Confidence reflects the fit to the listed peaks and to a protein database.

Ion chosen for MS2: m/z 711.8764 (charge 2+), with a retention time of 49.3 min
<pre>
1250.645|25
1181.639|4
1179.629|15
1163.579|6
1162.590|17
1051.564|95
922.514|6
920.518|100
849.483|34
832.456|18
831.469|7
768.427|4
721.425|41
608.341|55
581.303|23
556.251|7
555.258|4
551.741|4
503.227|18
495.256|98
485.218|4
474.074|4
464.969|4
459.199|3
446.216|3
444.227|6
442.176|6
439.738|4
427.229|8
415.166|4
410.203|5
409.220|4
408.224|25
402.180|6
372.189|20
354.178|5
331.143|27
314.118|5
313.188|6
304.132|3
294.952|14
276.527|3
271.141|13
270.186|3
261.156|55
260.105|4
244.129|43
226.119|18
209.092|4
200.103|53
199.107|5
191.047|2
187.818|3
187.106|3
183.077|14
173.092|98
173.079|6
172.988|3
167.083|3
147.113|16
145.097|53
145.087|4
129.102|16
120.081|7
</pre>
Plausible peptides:
1) TAAQMAQILSFNK - confident, 99%
Molecular formula: C62H103N17O19S | Cleavages seen: 11 of 12 | From protein: Serpin B6 (SERPINB6, P35237) | Protein positions: 49-61 | Neutral mass: 1421.738 Da | Order not shown by the fragments: T1-A2
Matched peaks:
<pre>
1250.645|25 "none"
1181.639|4 "none"
1179.629|15 "y10"
1163.579|6 "none"
1162.590|17 "b11"
1051.564|95 "y9"
922.514|6 "none"
920.518|100 "y8"
849.483|34 "y7"
832.456|18 "y7-NH3"
831.469|7 "y7-H2O"
768.427|4 "none"
721.425|41 "y6"
608.341|55 "y5"
581.303|23 "y10-H2O(2+)"
556.251|7 "b6-H2O"
555.258|4 "none"
551.741|4 "none"
503.227|18 "b5"
495.256|98 "y4"
485.218|4 "b5-H2O"
474.074|4 "none"
464.969|4 "none"
459.199|3 "internal-QMAQ"
446.216|3 "none"
444.227|6 "internal-MAQI"
442.176|6 "none"
439.738|4 "none"
427.229|8 "none"
415.166|4 "none"
410.203|5 "none"
409.220|4 "none"
408.224|25 "y3"
402.180|6 "internal-AAQM"
372.189|20 "b4"
354.178|5 "b4-H2O"
331.143|27 "internal-AQM"
314.118|5 "none"
313.188|6 "internal-AQI"
304.132|3 "none"
294.952|14 "none"
276.527|3 "none"
271.141|13 "internal-AAQ"
270.186|3 "none"
261.156|55 "y2"
260.105|4 "internal-QM"
244.129|43 "b3"
226.119|18 "b3-H2O"
209.092|4 "none"
200.103|53 "internal-AQ"
199.107|5 "none"
191.047|2 "none"
187.818|3 "none"
187.106|3 "none"
183.077|14 "none"
173.092|98 "b2"
173.079|6 "none"
172.988|3 "none"
167.083|3 "none"
147.113|16 "y1"
145.097|53 "a2"
145.087|4 "none"
129.102|16 "y1-H2O"
120.081|7 "imm F"
</pre>

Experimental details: The sample is from Homo sapiens. Tandem mass spectra were obtained by HCD.